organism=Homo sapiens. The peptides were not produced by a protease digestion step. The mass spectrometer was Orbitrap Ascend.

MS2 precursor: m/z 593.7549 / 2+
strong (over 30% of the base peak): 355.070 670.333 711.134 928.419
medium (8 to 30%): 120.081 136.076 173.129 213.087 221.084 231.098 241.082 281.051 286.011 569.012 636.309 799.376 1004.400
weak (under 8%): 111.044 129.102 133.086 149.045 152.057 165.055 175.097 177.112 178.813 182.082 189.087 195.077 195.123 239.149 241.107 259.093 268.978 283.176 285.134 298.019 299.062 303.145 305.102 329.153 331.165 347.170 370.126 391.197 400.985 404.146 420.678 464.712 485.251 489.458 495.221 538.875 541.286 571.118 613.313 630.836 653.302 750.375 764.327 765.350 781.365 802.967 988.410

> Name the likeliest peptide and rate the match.
1) EEEEGQRFY | almost certain

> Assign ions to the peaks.
120.08 imm(F)
136.08 imm(Y)
182.08 y1
231.10 a2
241.08 b2-H2O
259.09 b2
329.15 y2
370.13 b3-H2O
420.68 b7-H2O²⁺
464.71 y7²⁺
485.25 y3
613.31 y4
653.30 y5-NH3
670.33 y5
781.37 y6-H2O
799.38 y6
928.42 y7
988.41 b8-NH3

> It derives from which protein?
NSFL1 cofactor p47 (NSFL1C, Q9UNZ2), residues 87 to 95.

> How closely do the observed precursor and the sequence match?
Expected m/z 593.7542; deviation +1.2 ppm.